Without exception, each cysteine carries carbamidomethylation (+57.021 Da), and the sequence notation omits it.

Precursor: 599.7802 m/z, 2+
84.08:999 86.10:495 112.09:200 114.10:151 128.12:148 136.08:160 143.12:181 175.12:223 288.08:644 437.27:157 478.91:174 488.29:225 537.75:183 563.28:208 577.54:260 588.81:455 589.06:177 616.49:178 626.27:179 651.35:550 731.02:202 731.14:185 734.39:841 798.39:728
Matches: {"DDGIM(ox)YAK(gg)R": 0.99}
Mods: oxidation on M5 and a diglycine remnant of ubiquitin on K8; Molecular formula: C49H79N15O18S; Precursor mass error: +0.9 ppm; Intensity explained: 51%; Backbone bonds with an ion: 5 of 8; Protein match: Neutral cholesterol ester hydrolase 1 (Nceh1, Q8BLF1); Location: 352-360; Protein's organism: Mus musculus; Stretches of unproven order: D1-G3, A7-K8
Peaks accounted for: 175.12 is y(1) | 488.29 is y(3) | 651.35 is y(4) | 798.39 is y(5) | 288.08 is b(3) | 734.39 is y(5)-CH4SO | 86.10 is immonium L/I | 112.09 is immonium R-NH3 | 136.08 is immonium Y

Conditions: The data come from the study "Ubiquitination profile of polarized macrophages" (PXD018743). The origin of the sample is Mus musculus. Recorded for this sample: material: macrophages; treatment: vehicle (PBS); extract: K-ε-GG ubiquitin remnant peptide enrichment. The proteins underwent trypsin digestion. Instrument: Q Exactive (fragmentation by HCD).